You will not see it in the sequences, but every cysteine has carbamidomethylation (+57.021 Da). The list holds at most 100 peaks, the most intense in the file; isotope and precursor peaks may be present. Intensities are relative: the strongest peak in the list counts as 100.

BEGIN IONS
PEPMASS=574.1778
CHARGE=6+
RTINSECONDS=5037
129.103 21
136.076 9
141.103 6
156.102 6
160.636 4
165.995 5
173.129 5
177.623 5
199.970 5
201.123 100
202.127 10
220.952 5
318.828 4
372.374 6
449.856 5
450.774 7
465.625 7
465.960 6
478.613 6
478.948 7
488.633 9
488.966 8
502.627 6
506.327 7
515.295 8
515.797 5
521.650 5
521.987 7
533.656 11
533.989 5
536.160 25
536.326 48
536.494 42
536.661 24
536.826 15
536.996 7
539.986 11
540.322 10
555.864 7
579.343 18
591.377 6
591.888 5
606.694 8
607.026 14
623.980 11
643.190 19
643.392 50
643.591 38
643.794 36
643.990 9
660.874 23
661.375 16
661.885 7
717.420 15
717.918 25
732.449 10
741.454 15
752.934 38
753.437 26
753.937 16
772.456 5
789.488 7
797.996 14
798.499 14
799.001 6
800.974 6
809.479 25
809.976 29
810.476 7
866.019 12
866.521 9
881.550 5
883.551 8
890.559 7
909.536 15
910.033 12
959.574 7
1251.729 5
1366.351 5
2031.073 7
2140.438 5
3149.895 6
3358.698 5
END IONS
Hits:
1. DIPGVRFKVVKVANVSLLALYKEKKERPRS, probability 0.90
PTMs: none | Molecular formula: C157H267N45O41 | Monoisotopic mass: 3439.0191 Da | Error: +1.2 ppm | Share of listed intensity explained: 55% | Bonds covered: 10 of 29 | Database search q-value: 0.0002 | Source protein: Small ribosomal subunit protein uS12 (LOC113494599, A0A7E5VKI7) | Location: 114-143 | Neutral mass: 3439.023 Da | Order not fixed by the main ion series: D1-I2, P3-V15, K24-S30
Fragment ions:
mz,ion
136.076,immonium Y
201.123,a2
202.127,a2 iso1
450.774,y7++
478.613,y11+++
478.948,y11+++ iso1
515.295,y8++
515.797,y8++ iso1
536.160,y28^6
536.326,y28^6 iso1
536.494,y28^6 iso2
536.661,y28^6 iso3
539.986,y13+++
540.322,y13+++ iso1
579.343,y9++
606.694,y15+++
607.026,y15+++ iso1
660.874,y10++
661.375,y10++ iso1
717.420,y11++
717.918,y11++ iso1
752.934,y12++
753.437,y12++ iso1
753.937,y12++ iso2
809.479,y13++
809.976,y13++ iso1
810.476,y13++ iso2
866.019,y14++
866.521,y14++ iso1
909.536,y15++
910.033,y15++ iso1

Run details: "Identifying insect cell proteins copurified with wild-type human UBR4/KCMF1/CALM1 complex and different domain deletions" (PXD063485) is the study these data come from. The sample was prepared from Trichoplusia ni. Sample details: strain: High Five cells; material: purified recombinant human UBR4/KCMF1/CALM1 complex with copurified insect proteins; extract: HisTrap affinity and size-exclusion purification. Proteolytic enzyme: Asp-N. Acquisition: HCD on Orbitrap Exploris 480.